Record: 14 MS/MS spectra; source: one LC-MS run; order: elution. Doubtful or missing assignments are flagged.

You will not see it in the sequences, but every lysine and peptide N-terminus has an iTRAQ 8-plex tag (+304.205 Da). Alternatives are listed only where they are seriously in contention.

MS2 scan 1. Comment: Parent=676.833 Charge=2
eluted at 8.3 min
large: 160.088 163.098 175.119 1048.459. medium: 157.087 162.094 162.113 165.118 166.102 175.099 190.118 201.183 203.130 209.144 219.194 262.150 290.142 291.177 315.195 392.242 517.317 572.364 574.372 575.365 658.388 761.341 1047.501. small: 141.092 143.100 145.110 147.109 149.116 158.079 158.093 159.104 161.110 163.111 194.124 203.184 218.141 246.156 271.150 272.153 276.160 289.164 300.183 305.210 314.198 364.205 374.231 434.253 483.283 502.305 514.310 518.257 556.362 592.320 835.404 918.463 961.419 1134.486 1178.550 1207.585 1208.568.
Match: SAEGGEVEDR, 0.90
Molecular formula: C47[13C]7H89N16[15N]O23
Calculated monoisotopic mass: 1351.6522 Da
Organism: Acanthochromis polyacanthus
Residues the ladder does not order: A2-E3, G4-E6, V7-E8
Fragment ions:
158.093 → y1-NH3
175.119 → y1
290.142 → y2
305.210 → cleaved tag
392.242 → b1
518.257 → y4
592.320 → b3
761.341 → y7
835.404 → b6
961.419 → y9
1178.550 → b9

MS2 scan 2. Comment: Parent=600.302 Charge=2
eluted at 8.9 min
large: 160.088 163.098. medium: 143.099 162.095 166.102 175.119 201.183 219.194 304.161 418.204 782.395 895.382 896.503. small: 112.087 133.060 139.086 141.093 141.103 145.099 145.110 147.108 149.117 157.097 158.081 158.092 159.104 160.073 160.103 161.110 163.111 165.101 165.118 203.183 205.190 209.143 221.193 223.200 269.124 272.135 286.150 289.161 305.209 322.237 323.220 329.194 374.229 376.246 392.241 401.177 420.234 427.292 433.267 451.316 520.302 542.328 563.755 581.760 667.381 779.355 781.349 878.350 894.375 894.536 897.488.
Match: SQFDERN, 0.99
Molecular formula: C43[13C]7H78N15[15N]O18
Calculated monoisotopic mass: 1198.5885 Da
Organism: Acanthochromis polyacanthus
Residues the ladder does not order: F3-D4
Fragment ions:
112.087 → immonium R-NH3
133.060 → y1
272.135 → y2-NH3
289.161 → y2
305.209 → cleaved tag
392.241 → b1
401.177 → y3-NH3
418.204 → y3
520.302 → b2
782.395 → b4

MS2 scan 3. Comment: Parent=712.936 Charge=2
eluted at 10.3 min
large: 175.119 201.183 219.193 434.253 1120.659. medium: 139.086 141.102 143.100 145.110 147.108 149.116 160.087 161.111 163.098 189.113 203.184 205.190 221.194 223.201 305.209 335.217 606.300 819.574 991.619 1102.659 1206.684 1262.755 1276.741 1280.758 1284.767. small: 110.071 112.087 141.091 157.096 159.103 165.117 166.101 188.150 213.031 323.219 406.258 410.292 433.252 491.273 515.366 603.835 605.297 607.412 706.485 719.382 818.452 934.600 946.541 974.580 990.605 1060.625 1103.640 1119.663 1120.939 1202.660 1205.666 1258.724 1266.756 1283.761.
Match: EGDIVKR, 0.99
Molecular formula: C48[13C]14H109N17[15N]2O18
Calculated monoisotopic mass: 1423.8608 Da
Residues the ladder does not order: none
Fragment ions:
112.087 → immonium R-NH3
175.119 → y1
305.209 → cleaved tag
406.258 → a1
410.292 → y4²⁺
434.253 → b1
491.273 → b2
606.300 → b3
607.412 → y2
706.485 → y3
719.382 → b4
818.452 → b5
819.574 → y4
934.600 → y5
974.580 → y6-NH3
991.619 → y6

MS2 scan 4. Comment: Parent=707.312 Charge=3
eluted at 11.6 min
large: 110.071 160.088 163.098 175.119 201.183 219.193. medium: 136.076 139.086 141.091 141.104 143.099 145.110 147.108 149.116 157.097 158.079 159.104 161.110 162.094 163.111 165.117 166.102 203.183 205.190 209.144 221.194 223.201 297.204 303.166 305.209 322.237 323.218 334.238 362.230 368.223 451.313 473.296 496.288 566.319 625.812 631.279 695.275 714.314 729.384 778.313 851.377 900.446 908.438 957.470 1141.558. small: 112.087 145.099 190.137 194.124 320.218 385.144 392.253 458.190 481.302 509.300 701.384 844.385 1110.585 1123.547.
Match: GFGYGGGGPSHM(+15.99)GGGM(+15.99)SDR, 0.99
Molecular formula: C80[13C]7H130N27[15N]O30S2
Calculated monoisotopic mass: 2118.9154 Da
Residues the ladder does not order: P9-S10, H11-M12, G13-D18
Fragment ions:
110.071 → immonium H
112.087 → immonium R-NH3
136.076 → immonium Y
175.119 → y1
305.209 → cleaved tag
334.238 → a1
362.230 → b1
481.302 → a2
509.300 → b2
566.319 → b3
631.279 → y7-CH4SO
695.275 → y7
729.384 → b4
778.313 → y8-CH4SO
900.446 → b7
957.470 → b8
1123.547 → b10-H2O
1141.558 → b10

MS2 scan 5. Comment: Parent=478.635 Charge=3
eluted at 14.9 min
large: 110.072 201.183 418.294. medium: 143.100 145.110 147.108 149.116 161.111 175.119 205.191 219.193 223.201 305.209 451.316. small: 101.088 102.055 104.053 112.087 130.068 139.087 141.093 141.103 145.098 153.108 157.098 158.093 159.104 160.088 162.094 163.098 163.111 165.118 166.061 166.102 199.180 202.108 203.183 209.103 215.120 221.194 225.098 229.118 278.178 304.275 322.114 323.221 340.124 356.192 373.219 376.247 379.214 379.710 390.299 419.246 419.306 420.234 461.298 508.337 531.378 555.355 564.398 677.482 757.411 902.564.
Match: IHSDIIK, 0.70; alternatively IHSDILK, 0.30
Fragment ions (best match):
110.072 → immonium H
278.178 → b2²⁺
305.209 → cleaved tag
322.114 → int(HSD-H2O)
340.124 → int(HSD)
390.299 → a1
418.294 → b1
451.316 → y1
555.355 → b2
564.398 → y2
677.482 → y3
757.411 → b4

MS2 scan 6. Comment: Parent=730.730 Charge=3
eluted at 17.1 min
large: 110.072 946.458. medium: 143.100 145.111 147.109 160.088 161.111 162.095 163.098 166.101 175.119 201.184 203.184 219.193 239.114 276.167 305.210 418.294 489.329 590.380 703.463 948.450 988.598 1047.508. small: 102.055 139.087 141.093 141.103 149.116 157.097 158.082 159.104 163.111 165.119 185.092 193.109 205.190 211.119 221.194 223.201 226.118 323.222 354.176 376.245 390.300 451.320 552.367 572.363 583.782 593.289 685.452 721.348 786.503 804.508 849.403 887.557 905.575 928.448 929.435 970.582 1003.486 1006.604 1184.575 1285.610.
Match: IATITTTHTPQQSTETR, 0.99
Molecular formula: C85[13C]7H156N27[15N]O33
Calculated monoisotopic mass: 2189.1595 Da
Residues the ladder does not order: S13-E15
Fragment ions:
102.055 → immonium E
110.072 → immonium H
175.119 → y1
211.119 → int(TH-CO)
226.118 → int(PQ)
239.114 → int(TH)
276.167 → y2
305.210 → cleaved tag
354.176 → int(PQQ)
390.300 → a1
418.294 → b1
489.329 → b2
572.363 → b3-H2O
583.782 → y10-H2O²⁺
590.380 → b3
593.289 → y5
685.452 → b4-H2O
703.463 → b4
721.348 → y6
786.503 → b5-H2O
804.508 → b5
849.403 → y7
887.557 → b6-H2O
905.575 → b6
928.448 → y8-H2O
929.435 → y8-NH3
946.458 → y8
988.598 → b7-H2O
1006.604 → b7
1047.508 → y9
1184.575 → y10
1285.610 → y11

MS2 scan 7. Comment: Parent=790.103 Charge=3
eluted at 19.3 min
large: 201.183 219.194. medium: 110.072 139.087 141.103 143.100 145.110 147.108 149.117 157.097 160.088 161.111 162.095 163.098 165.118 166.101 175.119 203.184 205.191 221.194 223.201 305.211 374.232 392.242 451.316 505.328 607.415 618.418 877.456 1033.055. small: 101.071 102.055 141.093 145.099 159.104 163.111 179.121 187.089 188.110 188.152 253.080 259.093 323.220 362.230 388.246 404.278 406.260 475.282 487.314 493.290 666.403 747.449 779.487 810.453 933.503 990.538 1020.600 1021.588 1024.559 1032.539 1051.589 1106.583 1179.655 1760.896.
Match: TSPTEGLAGAQTDLDKR, 0.90
Molecular formula: C86[13C]14H170N28[15N]2O35
Calculated monoisotopic mass: 2367.2855 Da
Residues the ladder does not order: P3-G6, A8-A10, T12-D15
Fragment ions:
101.071 → immonium Q
102.055 → immonium E
175.119 → y1
305.211 → cleaved tag
406.260 → b1
475.282 → b2-H2O
493.290 → b2
607.415 → y2
877.456 → b6
990.538 → b7
1051.589 → y6
1179.655 → y7

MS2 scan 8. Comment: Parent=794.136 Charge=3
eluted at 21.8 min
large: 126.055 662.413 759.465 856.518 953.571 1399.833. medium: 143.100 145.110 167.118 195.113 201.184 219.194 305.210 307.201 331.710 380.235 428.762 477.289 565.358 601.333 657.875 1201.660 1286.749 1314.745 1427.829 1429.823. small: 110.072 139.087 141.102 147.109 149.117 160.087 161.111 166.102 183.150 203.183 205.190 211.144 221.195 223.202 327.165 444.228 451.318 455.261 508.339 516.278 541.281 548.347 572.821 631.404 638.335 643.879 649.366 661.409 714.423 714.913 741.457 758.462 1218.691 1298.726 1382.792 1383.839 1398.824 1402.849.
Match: SRPQGSGGLGLLPPPPGGK, 0.99
Molecular formula: C92[13C]14H178N30[15N]2O29
Calculated monoisotopic mass: 2379.3848 Da
Residues the ladder does not order: S1-R2, P3-G8
Fragment ions:
167.118 → int(PP-CO)
183.150 → int(LP-CO)
195.113 → int(PP)
211.144 → int(LP)
305.210 → cleaved tag
331.710 → y4²⁺
380.235 → y5²⁺
428.762 → y6²⁺
451.318 → y1
477.289 → y7²⁺
508.339 → y2
516.278 → b8²⁺
548.347 → b2
565.358 → y3
572.821 → b9²⁺
601.333 → b10²⁺
649.366 → b11-NH3²⁺
657.875 → b11²⁺
662.413 → y4
714.423 → b12²⁺
759.465 → y5
856.518 → y6
953.571 → y7
1201.660 → b10
1286.749 → a11
1314.745 → b11
1399.833 → a12
1427.829 → b12

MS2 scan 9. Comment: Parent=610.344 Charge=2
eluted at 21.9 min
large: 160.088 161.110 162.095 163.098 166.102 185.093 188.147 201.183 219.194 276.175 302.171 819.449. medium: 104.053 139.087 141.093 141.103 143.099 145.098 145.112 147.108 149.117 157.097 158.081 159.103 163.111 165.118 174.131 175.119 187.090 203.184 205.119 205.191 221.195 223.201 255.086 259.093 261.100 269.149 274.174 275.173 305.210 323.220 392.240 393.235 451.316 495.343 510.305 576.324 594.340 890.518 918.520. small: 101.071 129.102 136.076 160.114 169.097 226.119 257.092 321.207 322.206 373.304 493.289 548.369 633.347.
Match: STTPAGVPSV, 0.90
Molecular formula: C46[13C]7H90N13[15N]O18
Calculated monoisotopic mass: 1218.6763 Da
Residues the ladder does not order: P4-G6, S9-V10
Fragment ions:
205.119 → y2
302.171 → y3
305.210 → cleaved tag
392.240 → b1
493.289 → b2
576.324 → b3-H2O
594.340 → b3
819.449 → b6
918.520 → b7

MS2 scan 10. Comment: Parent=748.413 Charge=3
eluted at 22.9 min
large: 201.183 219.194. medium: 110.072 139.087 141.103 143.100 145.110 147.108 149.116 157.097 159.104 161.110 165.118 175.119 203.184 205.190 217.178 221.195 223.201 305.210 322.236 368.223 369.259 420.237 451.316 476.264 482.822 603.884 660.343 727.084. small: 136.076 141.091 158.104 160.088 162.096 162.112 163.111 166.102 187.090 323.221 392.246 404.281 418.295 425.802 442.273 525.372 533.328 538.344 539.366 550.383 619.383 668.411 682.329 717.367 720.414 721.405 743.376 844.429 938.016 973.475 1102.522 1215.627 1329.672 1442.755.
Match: KLNLEETM(+15.99)PSPFGR, 0.90
Molecular formula: C85[13C]14H163N25[15N]2O29S
Calculated monoisotopic mass: 2242.2241 Da
Organism: Acanthochromis polyacanthus
Residues the ladder does not order: T7-M8, P9-S10, P11-G13
Fragment ions:
175.119 → y1
305.210 → cleaved tag
369.259 → b1²⁺
425.802 → b2²⁺
476.264 → y4
482.822 → b3²⁺
539.366 → b4²⁺
603.884 → b5²⁺
660.343 → y6
668.411 → b6²⁺
727.084 → precursor-CH4SO³⁺
844.429 → y8-CH4SO
973.475 → y9-CH4SO
1102.522 → y10-CH4SO

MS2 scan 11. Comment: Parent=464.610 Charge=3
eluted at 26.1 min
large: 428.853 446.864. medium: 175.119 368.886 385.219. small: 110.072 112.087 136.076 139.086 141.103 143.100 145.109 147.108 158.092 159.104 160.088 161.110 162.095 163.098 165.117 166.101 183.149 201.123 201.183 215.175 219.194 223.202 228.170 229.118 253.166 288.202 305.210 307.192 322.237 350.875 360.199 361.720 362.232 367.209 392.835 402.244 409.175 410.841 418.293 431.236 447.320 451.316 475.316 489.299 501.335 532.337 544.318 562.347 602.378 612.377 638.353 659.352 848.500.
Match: LTTLDIAANR, 0.90
Molecular formula: C53[13C]7H106N17[15N]O19
Calculated monoisotopic mass: 1390.8087 Da
Organism: Acanthochromis polyacanthus
Residues the ladder does not order: T2-L4, A8-N9
Fragment ions:
112.087 → immonium R-NH3
158.092 → y1-NH3
175.119 → y1
305.210 → cleaved tag
360.199 → y3
418.293 → b1
431.236 → y4
501.335 → b2-H2O
544.318 → y5
602.378 → b3-H2O
659.352 → y6
848.500 → b5

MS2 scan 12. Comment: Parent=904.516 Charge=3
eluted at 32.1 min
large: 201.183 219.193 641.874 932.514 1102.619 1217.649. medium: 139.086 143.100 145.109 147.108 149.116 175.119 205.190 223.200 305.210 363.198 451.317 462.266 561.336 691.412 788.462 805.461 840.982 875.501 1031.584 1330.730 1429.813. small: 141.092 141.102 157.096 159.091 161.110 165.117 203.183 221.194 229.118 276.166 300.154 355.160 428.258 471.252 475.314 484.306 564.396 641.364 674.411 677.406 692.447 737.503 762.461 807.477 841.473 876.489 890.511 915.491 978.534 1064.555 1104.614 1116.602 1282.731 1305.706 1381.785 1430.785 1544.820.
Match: KTESIDVLDAVGSNIVVSTR, 0.99
Molecular formula: C103[13C]14H203N31[15N]2O39
Calculated monoisotopic mass: 2710.5326 Da
Organism: Acanthochromis polyacanthus
Residues the ladder does not order: T2-E3, S4-I5
Fragment ions:
157.096 → int(VG)
175.119 → y1
229.118 → int(ID)
276.166 → y2
300.154 → int(LDA)
305.210 → cleaved tag
363.198 → y3
462.266 → y4
484.306 → b3²⁺
561.336 → y5
641.874 → b6²⁺
674.411 → y6
691.412 → b7²⁺
737.503 → b1
788.462 → y7
805.461 → b9²⁺
840.982 → b10²⁺
875.501 → y8
890.511 → b11²⁺
915.491 → y9-NH3
932.514 → y9
1031.584 → y10
1102.619 → y11
1217.649 → y12
1282.731 → b6
1330.730 → y13
1429.813 → y14
1544.820 → y15

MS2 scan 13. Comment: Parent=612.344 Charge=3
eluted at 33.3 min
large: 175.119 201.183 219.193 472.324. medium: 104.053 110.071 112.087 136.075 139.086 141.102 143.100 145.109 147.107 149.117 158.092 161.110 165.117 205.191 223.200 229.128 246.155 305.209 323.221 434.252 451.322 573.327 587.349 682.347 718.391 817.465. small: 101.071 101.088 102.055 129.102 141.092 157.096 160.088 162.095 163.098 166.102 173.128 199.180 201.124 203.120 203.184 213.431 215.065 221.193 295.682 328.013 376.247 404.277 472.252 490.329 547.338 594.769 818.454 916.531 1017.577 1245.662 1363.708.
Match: ERPMTVVMDLIAR, 0.99
Molecular formula: C72[13C]7H139N22[15N]O22S2
Calculated monoisotopic mass: 1834.0112 Da
Residues the ladder does not order: P3-M4
Fragment ions:
102.055 → immonium E
104.053 → immonium M
112.087 → immonium R-NH3
158.092 → y1-NH3
173.128 → int(TV-CO)
175.119 → y1
201.124 → int(TV)
229.128 → y2-NH3
246.155 → y2
295.682 → b2²⁺
434.252 → b1
472.324 → y4
573.327 → b2-NH3
587.349 → y5
682.347 → b9²⁺
718.391 → y6
817.465 → y7
818.454 → b4
916.531 → y8
1017.577 → y9
1245.662 → y11
1363.708 → b9

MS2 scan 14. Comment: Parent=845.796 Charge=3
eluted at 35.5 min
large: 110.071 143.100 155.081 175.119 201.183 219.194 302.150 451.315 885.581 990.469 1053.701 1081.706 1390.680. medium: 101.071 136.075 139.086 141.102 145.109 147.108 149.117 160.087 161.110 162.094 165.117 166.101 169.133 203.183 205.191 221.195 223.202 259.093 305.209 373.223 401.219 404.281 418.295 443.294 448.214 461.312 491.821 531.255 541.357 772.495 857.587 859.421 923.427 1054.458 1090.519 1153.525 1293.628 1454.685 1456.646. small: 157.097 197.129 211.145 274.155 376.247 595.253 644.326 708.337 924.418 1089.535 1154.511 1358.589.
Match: RPTILPVPGFVMNTLM(+15.99)GSER, 0.99
Molecular formula: C105[13C]7H187N30[15N]O31S2
Calculated monoisotopic mass: 2534.3656 Da
Organism: Acanthochromis polyacanthus
Residues the ladder does not order: P2-I4, P8-F10, N13-T14, G17-E19
Fragment ions:
175.119 → y1
302.150 → int(PGF)
401.219 → int(VPGF)
443.294 → b5²⁺
448.214 → y4
461.312 → b1
491.821 → b6²⁺
531.255 → y5-CH4SO
541.357 → b7²⁺
595.253 → y5
708.337 → y6
772.495 → b4
857.587 → a5
859.421 → y8-CH4SO
885.581 → b5
923.427 → y8
990.469 → y9-CH4SO
1053.701 → a7
1054.458 → y9
1081.706 → b7
1089.535 → y10-CH4SO
1153.525 → y10
1293.628 → y12-CH4SO
1390.680 → y13-CH4SO
1454.685 → y13

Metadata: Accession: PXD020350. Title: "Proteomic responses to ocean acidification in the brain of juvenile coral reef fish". The sample was sourced from Acanthochromis polyacanthus. The study examines how elevated CO2 (short-term, long-term developmental and inter-generational exposure) affects the brain proteome of 5-week-old juvenile spiny damselfish whose parents were either behaviourally sensitive or tolerant to elevated CO2. Pools of three brains per treatment and parental phenotype were labelled with iTRAQ 8-plex, giving two experiments (two family lines) each mixing four CO2 treatments for two parental phenotypes. Whole brain proteins from AllPrep flow-through, acetone precipitated, urea lysis, trypsin digestion, Sep-Pak desalting, iTRAQ 8-plex labelling of pooled samples, SCX fractionation into 15 fractions, nanoLC-MS/MS on Q Exactive HF, positive mode, top-10 HCD, three technical replicates. Experimental condition: material: whole brain; time: juvenile, 5 weeks old; extract: protein, tryptic peptides, SCX fractionated; mixed channels: control and elevated CO2 (short-term, long-term, inter-generational) for sensitive and tolerant parental phenotypes. Peptides were produced with trypsin as the protease. The data come from Q Exactive HF.